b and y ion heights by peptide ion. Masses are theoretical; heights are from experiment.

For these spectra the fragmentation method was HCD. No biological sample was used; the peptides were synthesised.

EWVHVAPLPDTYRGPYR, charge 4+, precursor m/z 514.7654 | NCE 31
175.1190	28	y1
316.1292	2	b2
326.1661	4	b5²⁺
361.6847	13	b6²⁺
375.5210	144	y9³⁺
406.2141	15	y6²⁺
410.2110	12	b7²⁺
435.2350	9	y3
445.5666	10	y11³⁺
456.7379	164	y7²⁺
492.2565	16	y4
514.2514	154	y8²⁺
541.2756	2	b14³⁺
547.9547	22	y14³⁺
552.2565	27	b4
562.7778	999	y9²⁺
580.9775	8	y15³⁺
619.3198	43	y10²⁺
623.3168	3	b11²⁺
651.3250	17	b5
667.8462	247	y11²⁺
703.3647	42	y12²⁺
722.3621	57	b6
752.8990	28	y13²⁺
932.4988	9	b8

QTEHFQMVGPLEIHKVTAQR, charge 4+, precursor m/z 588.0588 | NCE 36
175.1190	252	y1
303.1775	52	y2
322.1454	48	b5²⁺
351.7165	46	y6²⁺
374.2146	124	y3
386.1747	67	b6²⁺
420.2459	405	y7²⁺
431.2542	104	y11³⁺
450.2614	72	y12³⁺
451.6949	68	b7²⁺
475.2623	534	y4
476.7880	130	y8²⁺
541.3093	191	y9²⁺
574.3307	738	y5
597.8513	235	y10²⁺
643.2834	461	b5
646.3777	495	y11²⁺
664.3596	50	y17³⁺
674.8884	999	y12²⁺
702.4257	810	y6
724.4226	229	y13²⁺
771.3420	174	b6
789.9429	92	y14²⁺
839.4846	867	y7
902.3825	168	b7
952.5687	322	y8
1081.6113	194	y9
1194.6953	77	y10
1348.7695	42	y12

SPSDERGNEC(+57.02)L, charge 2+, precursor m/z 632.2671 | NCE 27
132.1019	96	y1
185.0921	378	b2
272.1241	77	b3
292.1326	653	y2
387.1510	118	b4
421.1751	62	y3
422.1832	45	b8²⁺
486.7045	247	b9²⁺
516.1936	50	b5
535.2181	39	y4
540.2247	54	y9²⁺
566.7198	752	b10²⁺
588.7511	999	y10²⁺
592.2396	22	y5
672.2947	110	b6
729.3162	38	b7
748.3406	86	y6
843.3591	204	b8
877.3832	244	y7
972.4017	835	b9
992.4102	255	y8
1079.4423	781	y9
1132.4324	122	b10
1176.4950	37	y10

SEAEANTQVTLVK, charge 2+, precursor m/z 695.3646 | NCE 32
147.1128	196	y1
217.0819	999	b2
246.1812	148	y2
288.1190	405	b3
359.2653	99	y3
394.7475	16	y7²⁺
417.1616	126	b4
460.3130	321	y4
488.1987	45	b5
559.3813	149	y5
687.4399	128	y6
703.2893	20	b7
788.4876	228	y7
902.5306	402	y8
973.5677	538	y9
1102.6102	259	y10
1173.6473	276	y11

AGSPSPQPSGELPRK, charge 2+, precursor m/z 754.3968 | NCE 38
129.0659	23	b2
147.1128	3	y1
216.0979	43	b3
303.2139	6	y2
313.1506	42	b4
393.7271	4	y7²⁺
400.1827	36	b5
400.2667	99	y3
442.2534	87	y8²⁺
513.3508	93	y4
554.8091	78	y10²⁺
598.3251	29	y11²⁺
625.2940	13	b7
642.3933	10	y5
646.8515	19	y12²⁺
690.3675	13	y13²⁺
699.4148	49	y6
786.4468	59	y7
883.4996	999	y8
1011.5582	55	y9
1108.6110	355	y10
1195.6429	96	y11
1292.6957	44	y12